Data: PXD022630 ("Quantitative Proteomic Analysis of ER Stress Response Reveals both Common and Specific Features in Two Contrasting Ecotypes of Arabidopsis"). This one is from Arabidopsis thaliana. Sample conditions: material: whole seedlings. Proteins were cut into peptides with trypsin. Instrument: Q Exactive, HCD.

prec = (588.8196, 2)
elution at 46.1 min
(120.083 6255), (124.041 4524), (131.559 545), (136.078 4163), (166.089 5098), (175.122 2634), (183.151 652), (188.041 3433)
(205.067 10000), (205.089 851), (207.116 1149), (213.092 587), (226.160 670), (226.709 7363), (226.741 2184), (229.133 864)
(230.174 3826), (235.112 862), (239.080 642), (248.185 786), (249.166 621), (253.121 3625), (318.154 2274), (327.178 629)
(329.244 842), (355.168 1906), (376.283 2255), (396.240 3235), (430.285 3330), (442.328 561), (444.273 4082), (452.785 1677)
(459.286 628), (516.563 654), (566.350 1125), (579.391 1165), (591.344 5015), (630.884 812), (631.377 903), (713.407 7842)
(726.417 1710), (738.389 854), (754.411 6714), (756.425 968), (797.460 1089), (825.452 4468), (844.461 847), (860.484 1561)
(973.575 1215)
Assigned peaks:
166.089	y1
253.121	y2
329.244	b1
444.273	b2
591.344	b3
754.411	b4
825.452	b5
235.112	y2-H2O
726.417	a4
797.460	a5
120.083	imm F
136.078	imm Y
230.174	intact tag
Candidates: {"[TMT6plex]-VDFYAVSF": "99%"}
Mods: a TMT 6/10/11-plex tag on the N-terminus | Formula: C55[13C]4H82N9[15N]O15 | Theoretical neutral mass: 1175.6066 Da | Error: +15.4 ppm | Bond coverage: 7 of 7 | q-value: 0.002 | Order taken from the database: none